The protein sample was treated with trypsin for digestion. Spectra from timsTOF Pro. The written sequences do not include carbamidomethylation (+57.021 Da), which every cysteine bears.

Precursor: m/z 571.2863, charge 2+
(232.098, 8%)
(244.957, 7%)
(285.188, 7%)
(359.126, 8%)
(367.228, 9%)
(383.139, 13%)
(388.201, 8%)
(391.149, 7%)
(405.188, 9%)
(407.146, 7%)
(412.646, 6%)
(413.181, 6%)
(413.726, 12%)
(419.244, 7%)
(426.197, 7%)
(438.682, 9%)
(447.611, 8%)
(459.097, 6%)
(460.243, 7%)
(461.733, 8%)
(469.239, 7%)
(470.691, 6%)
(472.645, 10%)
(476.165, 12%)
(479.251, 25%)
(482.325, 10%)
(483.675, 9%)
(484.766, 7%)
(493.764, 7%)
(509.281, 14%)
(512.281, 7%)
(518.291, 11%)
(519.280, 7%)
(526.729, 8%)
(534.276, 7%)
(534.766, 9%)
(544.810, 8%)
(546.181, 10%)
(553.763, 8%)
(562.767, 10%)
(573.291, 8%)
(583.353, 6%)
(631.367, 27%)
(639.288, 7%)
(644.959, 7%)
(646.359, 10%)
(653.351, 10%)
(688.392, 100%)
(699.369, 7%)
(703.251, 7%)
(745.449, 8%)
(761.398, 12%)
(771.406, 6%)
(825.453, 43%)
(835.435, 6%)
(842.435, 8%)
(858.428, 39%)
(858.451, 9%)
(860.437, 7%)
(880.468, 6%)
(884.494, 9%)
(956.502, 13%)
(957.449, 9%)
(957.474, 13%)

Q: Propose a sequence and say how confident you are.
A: GQMHGLLTER
Confidence in the match: 0.99

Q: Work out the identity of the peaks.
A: y(6) = 688.39, y(7) = 825.45, y(5) = 631.37, y(8) = 956.50, y(4) = 518.29, parent-NH3(2+) = 562.77, y(9)-NH3(2+) = 534.28

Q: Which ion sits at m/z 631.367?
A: The peak at m/z 631.367 is y(5): the last 5 residues (LLTER), charge 1+.